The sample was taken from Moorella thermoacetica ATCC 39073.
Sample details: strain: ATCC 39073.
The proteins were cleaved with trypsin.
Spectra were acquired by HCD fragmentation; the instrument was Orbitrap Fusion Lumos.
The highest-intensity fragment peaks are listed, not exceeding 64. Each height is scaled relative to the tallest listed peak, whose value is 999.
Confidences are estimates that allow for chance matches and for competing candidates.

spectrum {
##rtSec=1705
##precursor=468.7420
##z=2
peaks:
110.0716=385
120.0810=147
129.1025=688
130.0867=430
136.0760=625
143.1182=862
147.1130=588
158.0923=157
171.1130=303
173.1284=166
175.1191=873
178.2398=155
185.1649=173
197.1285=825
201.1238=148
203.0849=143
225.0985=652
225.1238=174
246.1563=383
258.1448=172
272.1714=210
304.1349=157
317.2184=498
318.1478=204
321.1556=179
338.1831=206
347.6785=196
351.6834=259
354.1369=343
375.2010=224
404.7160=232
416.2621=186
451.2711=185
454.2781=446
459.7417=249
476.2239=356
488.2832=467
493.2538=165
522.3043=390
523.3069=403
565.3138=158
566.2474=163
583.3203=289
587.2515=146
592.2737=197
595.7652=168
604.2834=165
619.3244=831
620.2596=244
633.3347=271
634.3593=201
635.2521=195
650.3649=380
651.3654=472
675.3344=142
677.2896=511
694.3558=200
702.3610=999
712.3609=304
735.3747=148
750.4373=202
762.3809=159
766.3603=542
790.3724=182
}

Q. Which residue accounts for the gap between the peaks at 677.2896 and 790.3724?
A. Gap of 113.0828 observed, consistent with residue mass 113.0841 for leucine or isoleucine (L/I).

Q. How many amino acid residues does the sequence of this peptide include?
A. Number of residues: 8.

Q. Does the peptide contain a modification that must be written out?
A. Yes, it bears cyclisation to pyroglutamate on the N-terminus.

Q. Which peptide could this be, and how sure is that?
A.
1. [-17.0265]-QLEEHGLK	0.99

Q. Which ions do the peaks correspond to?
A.
147.1130 y1+ +K
317.2184 y3+ +GL
454.2781 y4+ +H
583.3203 y5+ +E
712.3609 y6+ +E
225.1238 b2+ +[-17.0265]-QL
677.2896 b6+
790.3724 b7+ +L
129.1025 y1-H2O+
130.0867 y1-NH3+
565.3138 y5-H2O+
694.3558 y6-H2O+
347.6785 y6-H2O++
404.7160 y7-NH3++
197.1285 a2+
762.3809 a7+
459.7417 prec-H2O++
110.0716 immonium H

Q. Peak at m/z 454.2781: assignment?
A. The identity of the m/z 454.2781 peak is y4+: the last 4 residues (HGLK), charge 1+.